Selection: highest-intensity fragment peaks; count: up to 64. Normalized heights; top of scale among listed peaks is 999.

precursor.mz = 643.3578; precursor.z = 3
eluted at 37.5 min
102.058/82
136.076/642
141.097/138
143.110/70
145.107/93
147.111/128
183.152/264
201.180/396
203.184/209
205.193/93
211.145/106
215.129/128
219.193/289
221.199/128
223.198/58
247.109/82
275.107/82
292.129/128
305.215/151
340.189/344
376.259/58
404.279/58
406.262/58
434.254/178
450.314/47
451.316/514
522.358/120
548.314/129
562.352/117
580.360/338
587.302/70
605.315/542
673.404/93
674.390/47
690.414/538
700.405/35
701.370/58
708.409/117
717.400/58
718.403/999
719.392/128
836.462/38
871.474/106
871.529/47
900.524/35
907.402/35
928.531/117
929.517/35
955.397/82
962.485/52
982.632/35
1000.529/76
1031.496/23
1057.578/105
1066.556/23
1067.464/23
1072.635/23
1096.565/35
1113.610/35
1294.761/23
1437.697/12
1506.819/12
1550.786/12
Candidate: (itraq8)-ENGLPLEYQEK(itraq8)
Assignment confidence: 99%
Not ruled out: none
Elemental formula: C72[13C]14H138N20[15N]2O27; Theoretical neutral mass: 1927.0512 Da; Precursor mass error: +0.2 ppm; Explained intensity: 55%; Bond coverage: 9 of 10; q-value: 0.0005; From protein: Gamma-glutamylcyclotransferase (GGCT, O75223); Protein positions: 149-159; Organism: Homo sapiens; Neutral mass: 1927.052 Da
Peak annotations: b4 at 718.403; imm(Y) at 136.076; b3 at 605.315; y3-H2O at 690.414; y1 at 451.316; y2 at 580.360; b1 at 434.254; internal-YQ at 292.129; y2-H2O at 562.352; y3 at 708.409; b6 at 928.531; internal-LP at 211.145; y4 at 871.474; b7 at 1057.578; y5 at 1000.529; b3-H2O at 587.302; a1 at 406.262; b4-NH3 at 701.370; y6-NH3 at 1096.565; y6 at 1113.610

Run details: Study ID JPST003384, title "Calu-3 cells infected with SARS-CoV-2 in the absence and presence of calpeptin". The sample was sourced from Homo sapiens. Sample details: strain: Calu-3; material: cells. Protease used: trypsin. Instrument of acquisition: TripleTOF 5600.